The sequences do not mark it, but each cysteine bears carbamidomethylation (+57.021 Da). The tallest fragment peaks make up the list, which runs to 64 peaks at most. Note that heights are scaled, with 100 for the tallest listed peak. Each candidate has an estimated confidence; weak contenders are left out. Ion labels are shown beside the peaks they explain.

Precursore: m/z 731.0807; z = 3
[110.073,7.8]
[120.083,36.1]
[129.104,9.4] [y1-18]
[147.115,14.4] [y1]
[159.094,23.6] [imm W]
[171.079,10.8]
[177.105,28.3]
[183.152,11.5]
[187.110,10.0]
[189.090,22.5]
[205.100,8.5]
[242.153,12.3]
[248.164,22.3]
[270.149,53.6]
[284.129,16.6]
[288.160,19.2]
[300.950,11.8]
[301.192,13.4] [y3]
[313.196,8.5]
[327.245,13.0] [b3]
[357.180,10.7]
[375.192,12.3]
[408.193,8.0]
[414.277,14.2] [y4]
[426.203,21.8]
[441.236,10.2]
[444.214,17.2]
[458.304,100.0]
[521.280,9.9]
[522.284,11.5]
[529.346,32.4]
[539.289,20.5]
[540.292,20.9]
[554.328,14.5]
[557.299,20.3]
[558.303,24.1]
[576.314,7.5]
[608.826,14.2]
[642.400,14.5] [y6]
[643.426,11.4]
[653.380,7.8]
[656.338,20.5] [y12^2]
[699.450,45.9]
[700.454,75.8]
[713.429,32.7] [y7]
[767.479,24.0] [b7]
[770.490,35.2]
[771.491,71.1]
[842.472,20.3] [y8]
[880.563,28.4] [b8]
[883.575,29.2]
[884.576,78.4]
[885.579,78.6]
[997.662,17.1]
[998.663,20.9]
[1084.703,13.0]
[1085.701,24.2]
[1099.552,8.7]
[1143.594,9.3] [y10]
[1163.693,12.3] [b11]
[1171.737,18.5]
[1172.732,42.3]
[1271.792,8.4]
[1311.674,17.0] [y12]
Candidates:
#1 KVVPITEIPADWEALDIGPK [0.90]
Modified residues: none; Molecular formula: C102H163N23O30; Precursor error: +12.2 ppm; Protein's organism: Brochothrix thermosphacta; Measured neutral mass: 2190.220 Da

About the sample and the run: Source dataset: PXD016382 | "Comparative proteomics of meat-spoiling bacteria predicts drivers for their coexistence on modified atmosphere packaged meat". Proteolysis: trypsin. Note that the data were acquired on Q Exactive HF-X with HCD fragmentation.